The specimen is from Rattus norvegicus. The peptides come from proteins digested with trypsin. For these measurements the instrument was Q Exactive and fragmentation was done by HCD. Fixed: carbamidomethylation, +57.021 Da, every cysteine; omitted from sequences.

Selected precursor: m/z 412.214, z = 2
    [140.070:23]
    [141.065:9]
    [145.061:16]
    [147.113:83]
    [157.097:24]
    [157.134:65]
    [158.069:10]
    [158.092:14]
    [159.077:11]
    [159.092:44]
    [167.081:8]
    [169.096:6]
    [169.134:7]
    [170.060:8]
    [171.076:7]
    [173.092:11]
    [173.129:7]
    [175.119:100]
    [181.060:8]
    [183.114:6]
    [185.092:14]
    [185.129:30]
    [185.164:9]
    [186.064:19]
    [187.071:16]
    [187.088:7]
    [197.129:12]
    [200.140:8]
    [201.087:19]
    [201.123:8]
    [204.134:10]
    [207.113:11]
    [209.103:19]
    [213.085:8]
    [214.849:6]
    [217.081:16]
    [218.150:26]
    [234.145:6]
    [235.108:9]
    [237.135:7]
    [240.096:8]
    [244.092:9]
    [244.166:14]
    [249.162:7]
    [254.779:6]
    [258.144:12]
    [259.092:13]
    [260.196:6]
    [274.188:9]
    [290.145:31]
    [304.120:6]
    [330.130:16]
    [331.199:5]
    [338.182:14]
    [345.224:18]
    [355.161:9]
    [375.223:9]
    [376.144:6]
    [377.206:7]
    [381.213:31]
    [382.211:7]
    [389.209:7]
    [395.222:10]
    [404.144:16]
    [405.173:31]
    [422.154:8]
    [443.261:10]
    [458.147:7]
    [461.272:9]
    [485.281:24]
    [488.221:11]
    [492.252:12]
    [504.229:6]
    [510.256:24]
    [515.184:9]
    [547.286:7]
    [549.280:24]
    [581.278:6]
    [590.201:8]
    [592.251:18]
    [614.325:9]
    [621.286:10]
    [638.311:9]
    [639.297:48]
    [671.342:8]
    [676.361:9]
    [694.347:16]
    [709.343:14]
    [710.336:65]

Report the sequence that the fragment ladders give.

Given a precursor m/z of 412.214 and a charge of 2+, the neutral mass equals 822.413 Da.

With water plus a proton (19.018) as the starting point, the y ladder from the C-terminus reads:
y1 147.113: +128.095 = K
y2 218.150: +71.037 = A
y3 381.213: +163.063 = Y
y4 510.256: +129.043 = E
y5 639.297: +129.041 = E
MH+ minus the last y ion: 184.12 = maybe A + L/I; order not shown

Combined: <gap 184.12>EEYAK. These steps give only the mass of each gap.

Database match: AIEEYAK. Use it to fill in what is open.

AI accounts for the 184.12 gap (calc. 184.121).
Peptide mass: 822.412 Da (calculated).

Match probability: 95%
Labelled peaks:
147.113  y1
218.150  y2
381.213  y3
510.256  y4
639.297  y5
185.129  b2
200.140  y2-H2O
201.123  y2-NH3
621.286  y5-H2O
157.134  a2
404.144  int EEY-H2O
422.154  int EEY